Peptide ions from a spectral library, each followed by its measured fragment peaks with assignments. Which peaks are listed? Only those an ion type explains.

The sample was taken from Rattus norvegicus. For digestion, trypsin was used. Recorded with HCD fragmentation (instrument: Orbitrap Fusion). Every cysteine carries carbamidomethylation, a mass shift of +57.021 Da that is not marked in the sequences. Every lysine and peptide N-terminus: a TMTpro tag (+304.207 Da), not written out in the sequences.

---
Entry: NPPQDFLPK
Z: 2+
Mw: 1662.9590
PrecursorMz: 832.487
mz_array: [120.081,226.119,244.093,305.214,323.171,341.145,391.160,391.262,419.257,438.198,451.320,488.214,516.310,548.372,585.267,601.298,623.361,661.457,698.351,808.526,856.448,923.553,1003.517,1116.601,1245.715]
intensity_array: [5,5,3,13,7,11,2,16,55,26,17,5,6,100,13,2,7,6,15,5,7,3,3,4,8]
ion: ["imm. F","internal-PQ","internal-QD","intact tag","internal-PPQ","internal-PQD","internal-QDF","a1","b1","internal-PPQD","y1","internal-PQDF","b2","y2","internal-PPQDF","internal-PQDFL","y8^2","y3","internal-PPQDFL","y4","b5","y5","b6","b7","y8"]
Reliability: very strong, 99%

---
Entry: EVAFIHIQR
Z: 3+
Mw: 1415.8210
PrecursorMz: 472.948
mz_array: [120.081,158.092,175.119,223.155,242.150,251.150,277.164,286.151,303.177,305.214,364.234,398.218,399.235,406.262,416.261,434.257,505.330,533.325,536.294,553.320,576.368,604.362,666.405,723.436,751.431,813.473,864.515,884.510,983.578]
intensity_array: [87,6,44,31,9,37,22,16,28,9,7,8,5,14,55,82,13,71,12,72,8,100,19,16,36,13,6,10,6]
ion: ["imm. F","y1-17","y1","internal-IH-28","internal-IQ","internal-IH","y4^2","y2-17","y2","intact tag","internal-IHI","internal-FIH","y3-17","a1","y3","b1","a2","b2","y4-17","y4","a3","b3","y5","a4","b4","y6","b5","y7","y8"]
Reliability: very strong, 99%